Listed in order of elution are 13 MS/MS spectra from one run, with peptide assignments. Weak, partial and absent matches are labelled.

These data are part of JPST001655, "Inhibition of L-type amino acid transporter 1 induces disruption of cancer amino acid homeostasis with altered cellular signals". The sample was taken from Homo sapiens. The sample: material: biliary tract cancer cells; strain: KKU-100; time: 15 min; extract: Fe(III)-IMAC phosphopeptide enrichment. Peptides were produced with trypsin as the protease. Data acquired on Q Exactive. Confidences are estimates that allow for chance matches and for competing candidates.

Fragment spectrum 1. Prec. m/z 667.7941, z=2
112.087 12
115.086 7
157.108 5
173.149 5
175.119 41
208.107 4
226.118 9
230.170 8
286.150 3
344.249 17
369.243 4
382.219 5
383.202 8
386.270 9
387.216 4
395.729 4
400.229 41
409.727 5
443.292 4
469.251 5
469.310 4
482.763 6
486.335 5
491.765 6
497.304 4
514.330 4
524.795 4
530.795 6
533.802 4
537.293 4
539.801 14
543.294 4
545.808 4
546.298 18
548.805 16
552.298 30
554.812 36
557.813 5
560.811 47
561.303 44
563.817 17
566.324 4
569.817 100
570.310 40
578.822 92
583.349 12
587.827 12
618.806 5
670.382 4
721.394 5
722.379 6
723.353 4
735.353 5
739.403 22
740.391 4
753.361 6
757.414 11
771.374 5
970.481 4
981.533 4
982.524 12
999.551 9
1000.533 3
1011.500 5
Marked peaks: 175.119 y1 | 400.229 y3 | 386.270 b1 | 443.292 b2 | 514.330 b3 | 157.108 y1-H2O | 286.150 y2-NH3 | 382.219 y3-H2O | 383.202 y3-NH3 | 469.251 y4-H3PO4 | 497.304 b3-NH3 | 583.349 b4-H3PO4 | 670.382 b5-H3PO4 | 486.335 a3 | 618.806 precursor-H3PO4²⁺ | 112.087 imm(R-NH3) | 230.170 cleaved tag
Call: (+229.16)-RGAS(+79.97)SS(+79.97)PQR - toss-up; alternatively (+229.16)-RGASS(+79.97)S(+79.97)PQR - toss-up
Too few site-determining ions to place the modification firmly.

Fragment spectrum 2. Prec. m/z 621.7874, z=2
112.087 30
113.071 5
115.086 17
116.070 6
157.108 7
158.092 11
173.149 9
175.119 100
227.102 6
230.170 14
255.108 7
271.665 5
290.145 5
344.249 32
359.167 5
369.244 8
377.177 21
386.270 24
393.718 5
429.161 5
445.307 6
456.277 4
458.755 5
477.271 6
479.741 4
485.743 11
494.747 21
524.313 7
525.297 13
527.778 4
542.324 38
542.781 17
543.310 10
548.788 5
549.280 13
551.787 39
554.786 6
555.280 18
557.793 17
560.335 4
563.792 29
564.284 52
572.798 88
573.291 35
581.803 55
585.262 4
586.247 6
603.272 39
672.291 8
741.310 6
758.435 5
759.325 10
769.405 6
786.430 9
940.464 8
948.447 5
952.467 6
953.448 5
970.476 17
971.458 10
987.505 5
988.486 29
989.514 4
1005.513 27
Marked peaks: 175.119 y1 | 290.145 y2 | 377.177 y3 | 603.272 y5 | 386.270 b1 | 157.108 y1-H2O | 158.092 y1-NH3 | 359.167 y3-H2O | 585.262 y5-H2O | 586.247 y5-NH3 | 672.291 y6-H3PO4 | 759.325 y7-H3PO4 | 456.277 b2-NH3 | 542.324 b3-H3PO4 | 970.476 b7-H3PO4 | 485.743 b7-H3PO4²⁺ | 445.307 a2 | 572.798 precursor-H3PO4²⁺ | 429.161 internal PESD | 112.087 imm(R-NH3) | 230.170 cleaved tag
Call: (+229.16)-RSS(+79.97)PESDR - toss-up; alternatively (+229.16)-RSSPES(+79.97)DR - long shot
Too few site-determining ions to place the modification firmly.

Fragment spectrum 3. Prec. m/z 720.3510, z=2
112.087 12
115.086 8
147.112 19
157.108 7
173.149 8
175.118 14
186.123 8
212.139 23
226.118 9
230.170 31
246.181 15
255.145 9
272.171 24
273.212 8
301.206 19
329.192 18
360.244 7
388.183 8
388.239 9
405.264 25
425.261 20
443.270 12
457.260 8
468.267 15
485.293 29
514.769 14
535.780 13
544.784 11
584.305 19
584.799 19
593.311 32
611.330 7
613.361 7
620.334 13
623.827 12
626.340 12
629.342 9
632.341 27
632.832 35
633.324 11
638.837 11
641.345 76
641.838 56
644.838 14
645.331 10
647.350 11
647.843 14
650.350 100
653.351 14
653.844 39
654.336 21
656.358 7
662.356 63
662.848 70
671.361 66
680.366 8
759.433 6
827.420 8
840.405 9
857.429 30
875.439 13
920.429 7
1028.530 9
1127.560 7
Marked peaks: 175.118 y1 | 272.171 y2 | 485.293 y4 | 301.206 b1 | 388.239 b2 | 157.108 y1-H2O | 255.145 y2-NH3 | 468.267 y4-NH3 | 457.260 b3-H3PO4 | 613.361 b4-H3PO4 | 857.429 b6-H3PO4 | 535.780 b8-H3PO4²⁺ | 584.305 b9-H3PO4²⁺ | 273.212 a1 | 360.244 a2 | 671.361 precursor-H3PO4²⁺ | 112.087 imm(R-NH3) | 230.170 cleaved tag
Call: (+229.16)-ASS(+79.97)REDGRPR - very likely; alternatively (+229.16)-AS(+79.97)SREDGRPR - long shot
Too few site-determining ions to place the modification firmly.

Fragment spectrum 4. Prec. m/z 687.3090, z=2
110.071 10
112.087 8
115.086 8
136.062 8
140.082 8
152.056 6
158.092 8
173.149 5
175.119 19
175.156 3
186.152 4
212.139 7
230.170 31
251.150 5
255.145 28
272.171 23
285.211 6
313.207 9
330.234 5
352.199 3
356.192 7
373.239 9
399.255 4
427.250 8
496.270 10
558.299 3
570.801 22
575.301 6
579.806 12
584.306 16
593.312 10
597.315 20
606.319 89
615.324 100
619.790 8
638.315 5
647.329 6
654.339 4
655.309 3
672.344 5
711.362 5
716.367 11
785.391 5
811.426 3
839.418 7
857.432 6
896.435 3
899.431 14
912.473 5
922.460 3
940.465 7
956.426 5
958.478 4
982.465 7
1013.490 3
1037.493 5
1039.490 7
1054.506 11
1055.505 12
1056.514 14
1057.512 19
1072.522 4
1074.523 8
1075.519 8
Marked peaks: 175.119 y1 | 272.171 y2 | 558.299 y5 | 615.324 y6 | 716.367 y7 | 158.092 y1-NH3 | 255.145 y2-NH3 | 356.192 y3-NH3 | 597.315 y6-H2O | 785.391 y8-H3PO4 | 899.431 y9-H3PO4 | 427.250 b2-CH4SO | 638.315 precursor-H3PO4²⁺ | 655.309 precursor-CH4SO²⁺ | 112.087 imm(R-NH3) | 230.170 cleaved tag
Call: (+229.16)-M(+15.99)NS(+79.97)TGGQTPR - very likely; alternatively (+229.16)-M(+15.99)NST(+79.97)GGQTPR - long shot
Too few site-determining ions to place the modification firmly.

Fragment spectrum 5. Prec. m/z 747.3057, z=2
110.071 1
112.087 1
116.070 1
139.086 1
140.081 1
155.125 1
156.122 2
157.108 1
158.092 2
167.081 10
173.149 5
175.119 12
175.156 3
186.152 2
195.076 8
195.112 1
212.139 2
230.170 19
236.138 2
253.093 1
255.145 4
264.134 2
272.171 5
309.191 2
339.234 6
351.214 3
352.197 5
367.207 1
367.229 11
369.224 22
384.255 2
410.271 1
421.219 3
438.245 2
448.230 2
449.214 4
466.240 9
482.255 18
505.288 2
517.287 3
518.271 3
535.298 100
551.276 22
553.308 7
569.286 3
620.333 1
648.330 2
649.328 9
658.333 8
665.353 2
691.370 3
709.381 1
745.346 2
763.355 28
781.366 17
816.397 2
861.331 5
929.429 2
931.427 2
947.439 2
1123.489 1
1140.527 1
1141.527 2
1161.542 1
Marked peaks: 175.119 y1 | 272.171 y2 | 369.224 y3 | 367.229 b1 | 482.255 b2 | 861.331 b5 | 157.108 y1-H2O | 158.092 y1-NH3 | 255.145 y2-NH3 | 351.214 y3-H2O | 352.197 y3-NH3 | 438.245 y4-H3PO4 | 535.298 y5-H3PO4 | 551.276 b3-H3PO4 | 648.330 b4-H3PO4 | 763.355 b5-H3PO4 | 339.234 a1 | 195.112 internal PP | 110.071 imm(H) | 112.087 imm(R-NH3) | 230.170 cleaved tag
Call: (+229.16)-HDS(+79.97)PDPS(+79.97)PPR - near certain

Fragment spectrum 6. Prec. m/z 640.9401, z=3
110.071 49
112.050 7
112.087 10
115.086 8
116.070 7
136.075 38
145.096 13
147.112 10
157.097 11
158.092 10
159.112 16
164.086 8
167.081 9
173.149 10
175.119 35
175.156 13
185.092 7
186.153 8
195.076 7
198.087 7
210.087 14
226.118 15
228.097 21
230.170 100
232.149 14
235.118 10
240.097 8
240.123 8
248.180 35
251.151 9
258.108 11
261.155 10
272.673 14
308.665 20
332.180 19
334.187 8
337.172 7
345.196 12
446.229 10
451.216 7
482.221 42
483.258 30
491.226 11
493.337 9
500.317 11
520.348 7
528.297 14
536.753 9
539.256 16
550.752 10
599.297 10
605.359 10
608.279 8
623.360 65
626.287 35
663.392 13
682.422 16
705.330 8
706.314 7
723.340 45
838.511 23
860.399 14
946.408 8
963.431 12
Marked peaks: 175.119 y1 | 539.256 y5 | 626.287 y6 | 723.340 y7 | 860.399 y8 | 345.196 b1 | 251.151 b2²⁺ | 308.665 b3²⁺ | 158.092 y1-NH3 | 705.330 y7-H2O | 706.314 y7-NH3 | 599.297 b3-NH3 | 963.431 b6-H3PO4 | 482.221 b6-H3PO4²⁺ | 550.752 b7-H3PO4²⁺ | 608.279 precursor-H3PO4³⁺ | 110.071 imm(H) | 112.087 imm(R-NH3) | 136.075 imm(Y) | 230.170 cleaved tag
Call: (+229.16)-DRDYS(+79.97)DHPSGGSYR - near certain

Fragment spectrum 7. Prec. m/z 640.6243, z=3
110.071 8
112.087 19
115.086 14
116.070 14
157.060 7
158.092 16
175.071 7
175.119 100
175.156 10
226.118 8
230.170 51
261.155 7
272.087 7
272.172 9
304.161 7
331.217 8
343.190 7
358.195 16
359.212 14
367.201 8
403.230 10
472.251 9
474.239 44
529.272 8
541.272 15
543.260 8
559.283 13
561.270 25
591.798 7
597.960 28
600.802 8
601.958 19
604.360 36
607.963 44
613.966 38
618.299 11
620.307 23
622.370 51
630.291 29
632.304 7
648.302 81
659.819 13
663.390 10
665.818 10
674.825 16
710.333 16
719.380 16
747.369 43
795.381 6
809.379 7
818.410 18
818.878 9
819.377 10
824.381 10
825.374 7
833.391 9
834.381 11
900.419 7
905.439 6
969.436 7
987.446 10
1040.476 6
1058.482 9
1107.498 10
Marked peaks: 175.119 y1 | 304.161 y2 | 403.230 y3 | 359.212 b1 | 474.239 b2 | 561.270 b3 | 648.302 b4 | 747.369 b5 | 818.410 b6 | 905.439 b7 | 1107.498 b9 | 632.304 b10²⁺ | 158.092 y1-NH3 | 472.251 y4-H3PO4 | 559.283 y5-H3PO4 | 358.195 y6-H3PO4²⁺ | 674.825 y13-H3PO4²⁺ | 543.260 b3-H2O | 630.291 b4-H2O | 710.333 b12-H3PO4²⁺ | 824.381 b14-H3PO4²⁺ | 331.217 a1 | 620.307 a4 | 719.380 a5 | 607.963 precursor-H3PO4³⁺ | 157.060 internal SS-H2O | 175.071 internal SS | 112.087 imm(R-NH3) | 230.170 cleaved tag
Call: (+229.16)-EDSSVASSDRSS(+79.97)VER - very likely; alternatively (+229.16)-EDSSVASSDRS(+79.97)SVER - long shot
Too few site-determining ions to place the modification firmly.

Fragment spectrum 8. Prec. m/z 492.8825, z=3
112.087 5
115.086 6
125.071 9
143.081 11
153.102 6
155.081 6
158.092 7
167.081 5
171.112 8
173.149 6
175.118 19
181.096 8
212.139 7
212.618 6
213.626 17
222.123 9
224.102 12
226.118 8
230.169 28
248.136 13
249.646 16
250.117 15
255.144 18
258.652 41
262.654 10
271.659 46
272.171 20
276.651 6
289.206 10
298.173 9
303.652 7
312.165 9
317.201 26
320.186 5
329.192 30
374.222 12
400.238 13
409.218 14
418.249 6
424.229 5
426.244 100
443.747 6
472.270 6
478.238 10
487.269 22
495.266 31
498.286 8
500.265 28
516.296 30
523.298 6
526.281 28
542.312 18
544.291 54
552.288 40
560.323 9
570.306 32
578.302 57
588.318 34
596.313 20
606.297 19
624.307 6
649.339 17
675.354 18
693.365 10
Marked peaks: 175.118 y1 | 272.171 y2 | 329.192 y3 | 426.244 y4 | 213.626 y4²⁺ | 317.201 b1 | 418.249 b2 | 158.092 y1-NH3 | 255.144 y2-NH3 | 312.165 y3-NH3 | 409.218 y4-NH3 | 495.266 y5-H3PO4 | 248.136 y5-H3PO4²⁺ | 596.313 y6-H3PO4 | 693.365 y7-H3PO4 | 400.238 b2-H2O | 487.269 b3-H2O | 588.318 b4-H3PO4 | 289.206 a1 | 112.087 imm(R-NH3) | 230.169 cleaved tag
Call: (+229.16)-STST(+79.97)PTS(+79.97)PGPR - likely; alternatively (+229.16)-STS(+79.97)TPTS(+79.97)PGPR - long shot
Too few site-determining ions to place the modification firmly.

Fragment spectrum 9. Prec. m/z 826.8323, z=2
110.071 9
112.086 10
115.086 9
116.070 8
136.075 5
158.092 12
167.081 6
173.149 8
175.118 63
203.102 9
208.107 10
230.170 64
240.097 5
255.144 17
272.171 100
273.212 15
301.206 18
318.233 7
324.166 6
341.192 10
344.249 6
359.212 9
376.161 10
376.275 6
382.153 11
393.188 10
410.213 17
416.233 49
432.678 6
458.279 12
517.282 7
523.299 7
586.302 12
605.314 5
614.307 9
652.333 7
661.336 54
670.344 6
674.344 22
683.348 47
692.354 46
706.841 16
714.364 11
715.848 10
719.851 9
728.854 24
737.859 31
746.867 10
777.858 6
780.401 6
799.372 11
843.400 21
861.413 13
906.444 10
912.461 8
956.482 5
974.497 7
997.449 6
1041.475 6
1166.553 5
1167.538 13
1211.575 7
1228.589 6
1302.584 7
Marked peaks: 175.118 y1 | 272.171 y2 | 301.206 b1 | 416.233 b2 | 517.282 b3 | 158.092 y1-NH3 | 255.144 y2-NH3 | 341.192 y3-H3PO4 | 614.307 y5-H3PO4 | 586.302 b4-H3PO4 | 714.364 b5-H3PO4 | 843.400 b6-H3PO4 | 956.482 b7-H3PO4 | 273.212 a1 | 112.086 imm(R-NH3) | 230.170 cleaved tag
Call: (+229.16)-ADTS(+79.97)QEIC(+57.02)S(+79.97)PR - near certain

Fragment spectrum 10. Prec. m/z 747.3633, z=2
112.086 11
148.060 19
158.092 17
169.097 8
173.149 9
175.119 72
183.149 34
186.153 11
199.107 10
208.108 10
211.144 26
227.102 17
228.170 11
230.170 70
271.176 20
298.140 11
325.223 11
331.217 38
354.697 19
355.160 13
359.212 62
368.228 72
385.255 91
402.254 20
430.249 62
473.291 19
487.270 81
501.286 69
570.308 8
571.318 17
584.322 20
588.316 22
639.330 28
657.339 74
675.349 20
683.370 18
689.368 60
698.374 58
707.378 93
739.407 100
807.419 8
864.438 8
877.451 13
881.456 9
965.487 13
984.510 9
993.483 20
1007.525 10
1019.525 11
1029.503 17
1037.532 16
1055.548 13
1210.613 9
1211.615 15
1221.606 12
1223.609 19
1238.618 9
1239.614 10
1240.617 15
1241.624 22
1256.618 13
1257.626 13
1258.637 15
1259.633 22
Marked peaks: 175.119 y1 | 385.255 y3 | 571.318 y5 | 739.407 y7 | 359.212 b1 | 430.249 b2 | 501.286 b3 | 588.316 b4 | 158.092 y1-NH3 | 271.176 y2-NH3 | 368.228 y3-NH3 | 1037.532 y11-H3PO4 | 570.308 b4-H2O | 657.339 b5-H3PO4 | 331.217 a1 | 402.254 a2 | 473.291 a3 | 698.374 precursor-H3PO4²⁺ | 169.097 internal PA | 183.149 internal PL-CO | 199.107 internal EP-CO | 211.144 internal PL | 227.102 internal EP | 355.160 internal PAGE | 112.086 imm(R-NH3) | 230.170 cleaved tag
Call: (+229.16)-EAASS(+79.97)PAGEPLR - near certain

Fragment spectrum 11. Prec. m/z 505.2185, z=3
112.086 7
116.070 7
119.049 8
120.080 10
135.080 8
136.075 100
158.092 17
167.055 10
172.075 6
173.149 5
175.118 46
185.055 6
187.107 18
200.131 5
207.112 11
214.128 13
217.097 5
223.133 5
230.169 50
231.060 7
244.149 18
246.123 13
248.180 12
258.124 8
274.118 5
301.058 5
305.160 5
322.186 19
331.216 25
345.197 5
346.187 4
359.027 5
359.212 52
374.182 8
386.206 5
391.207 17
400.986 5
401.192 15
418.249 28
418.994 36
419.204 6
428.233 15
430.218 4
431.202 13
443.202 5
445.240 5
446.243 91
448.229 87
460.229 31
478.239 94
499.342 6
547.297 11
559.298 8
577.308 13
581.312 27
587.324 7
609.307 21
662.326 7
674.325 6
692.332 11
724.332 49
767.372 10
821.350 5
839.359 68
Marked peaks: 175.118 y1 | 322.186 y2 | 359.212 b1 | 446.243 b2 | 609.307 b3 | 724.332 b4 | 839.359 b5 | 158.092 y1-NH3 | 305.160 y2-NH3 | 391.207 y3-H3PO4 | 478.239 y4-H3PO4 | 577.308 y5-H3PO4 | 692.332 y6-H3PO4 | 428.233 b2-H2O | 821.350 b5-H2O | 331.216 a1 | 418.249 a2 | 581.312 a3 | 187.107 internal VS | 231.060 internal DD | 112.086 imm(R-NH3) | 120.080 imm(F) | 136.075 imm(Y) | 230.169 cleaved tag
Call: (+229.16)-ESYDDVSS(+79.97)FR - very likely; alternatively (+229.16)-ESYDDVS(+79.97)SFR - long shot
Too few site-determining ions to place the modification firmly.

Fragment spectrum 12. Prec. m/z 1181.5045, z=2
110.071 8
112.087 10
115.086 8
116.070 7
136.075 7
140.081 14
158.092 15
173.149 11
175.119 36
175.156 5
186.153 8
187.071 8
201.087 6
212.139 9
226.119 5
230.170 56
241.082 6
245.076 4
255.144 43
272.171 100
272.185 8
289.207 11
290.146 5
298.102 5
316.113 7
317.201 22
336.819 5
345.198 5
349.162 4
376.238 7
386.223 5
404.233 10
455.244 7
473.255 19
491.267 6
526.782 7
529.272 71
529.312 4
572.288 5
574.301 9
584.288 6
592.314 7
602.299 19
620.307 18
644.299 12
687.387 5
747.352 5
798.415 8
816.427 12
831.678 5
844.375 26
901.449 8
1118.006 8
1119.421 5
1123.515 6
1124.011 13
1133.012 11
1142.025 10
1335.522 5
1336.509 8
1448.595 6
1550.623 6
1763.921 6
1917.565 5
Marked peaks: 175.119 y1 | 272.171 y2 | 529.272 y5 | 644.299 y6 | 844.375 y8 | 1335.522 y12 | 1448.595 y13 | 317.201 b1 | 404.233 b2 | 491.267 b3 | 620.307 b4 | 158.092 y1-NH3 | 255.144 y2-NH3 | 386.223 b2-H2O | 473.255 b3-H2O | 602.299 b4-H2O | 816.427 b6-H3PO4 | 289.207 a1 | 376.238 a2 | 592.314 a4 | 187.071 internal DA | 201.087 internal AE | 245.076 internal ED | 298.102 internal DAE-H2O | 316.113 internal DAE | 112.087 imm(R-NH3) | 230.170 cleaved tag
Call: (+229.16)-SSSEIT(+79.97)LSEC(+57.02)DAEDAGEPR - near certain

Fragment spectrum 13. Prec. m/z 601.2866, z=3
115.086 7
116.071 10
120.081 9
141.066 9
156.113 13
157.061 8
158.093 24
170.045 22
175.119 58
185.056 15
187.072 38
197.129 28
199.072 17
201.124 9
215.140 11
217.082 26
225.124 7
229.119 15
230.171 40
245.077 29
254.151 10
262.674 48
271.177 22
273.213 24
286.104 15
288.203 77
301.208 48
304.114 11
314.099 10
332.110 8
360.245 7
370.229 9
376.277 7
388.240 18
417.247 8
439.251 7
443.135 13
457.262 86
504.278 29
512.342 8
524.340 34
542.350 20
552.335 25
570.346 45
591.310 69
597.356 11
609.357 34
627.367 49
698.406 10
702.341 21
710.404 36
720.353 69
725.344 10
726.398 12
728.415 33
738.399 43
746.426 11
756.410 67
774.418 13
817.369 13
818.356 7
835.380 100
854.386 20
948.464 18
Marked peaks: 175.119 y1 | 288.203 y2 | 417.247 y3 | 504.278 y4 | 591.310 y5 | 720.353 y6 | 835.380 y7 | 948.464 y8 | 301.208 b1 | 388.240 b2 | 725.344 b5 | 854.386 b6 | 158.093 y1-NH3 | 271.177 y2-NH3 | 702.341 y6-H2O | 817.369 y7-H2O | 818.356 y7-NH3 | 370.229 b2-H2O | 457.262 b3-H3PO4 | 570.346 b4-H3PO4 | 627.367 b5-H3PO4 | 756.410 b6-H3PO4 | 273.213 a1 | 360.245 a2 | 187.072 internal GE | 199.072 internal ES-H2O | 201.124 internal ID-CO | 217.082 internal ES | 229.119 internal ID | 245.077 internal DE | 286.104 internal ESS-H2O | 304.114 internal ESS | 314.099 internal DES-H2O | 332.110 internal DES | 230.171 cleaved tag
Call: (+229.16)-ASS(+79.97)LGEIDESSELR - near certain